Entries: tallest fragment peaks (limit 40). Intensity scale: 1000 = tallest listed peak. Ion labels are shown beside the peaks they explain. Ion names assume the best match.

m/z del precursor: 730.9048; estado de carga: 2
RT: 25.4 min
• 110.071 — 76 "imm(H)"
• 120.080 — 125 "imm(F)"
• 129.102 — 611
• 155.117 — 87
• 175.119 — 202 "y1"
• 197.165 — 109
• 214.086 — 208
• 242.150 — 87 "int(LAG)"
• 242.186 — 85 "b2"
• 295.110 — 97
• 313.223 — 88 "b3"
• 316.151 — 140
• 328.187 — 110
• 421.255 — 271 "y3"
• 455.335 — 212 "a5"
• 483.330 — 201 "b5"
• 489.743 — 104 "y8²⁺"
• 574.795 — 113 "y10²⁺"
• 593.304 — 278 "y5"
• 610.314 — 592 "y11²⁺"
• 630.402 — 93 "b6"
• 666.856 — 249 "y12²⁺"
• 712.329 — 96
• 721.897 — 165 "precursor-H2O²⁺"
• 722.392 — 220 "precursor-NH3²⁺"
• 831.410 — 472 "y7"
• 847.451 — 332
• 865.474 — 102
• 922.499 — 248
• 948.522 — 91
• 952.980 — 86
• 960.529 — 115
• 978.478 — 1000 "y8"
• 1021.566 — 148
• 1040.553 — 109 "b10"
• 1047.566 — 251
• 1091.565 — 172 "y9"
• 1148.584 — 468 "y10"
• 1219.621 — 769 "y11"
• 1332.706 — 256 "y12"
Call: KLAGIFTHGDFVR
Match confidence: secure
Precursor error: +1.0 ppm
Intensity explained: 69%
Backbone bonds with an ion: 9 of 12
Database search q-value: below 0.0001
From protein: KpsF/GutQ family protein (Amuc_0523, B2UNZ1)
Organism: Akkermansia muciniphila
Observed mass: 1459.795 Da

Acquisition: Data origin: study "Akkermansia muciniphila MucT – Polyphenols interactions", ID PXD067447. In terms of species, the sample is from Akkermansia muciniphila ATCC BAA-835. The sample: strain: MucT (ATCC BAA-835); material: cells; medium: basal medium; treatment: vehicle control; time: 21 h. Digestion of the proteins employed trypsin. Tandem mass spectra were obtained on Orbitrap Exploris 480 by means of HCD fragmentation.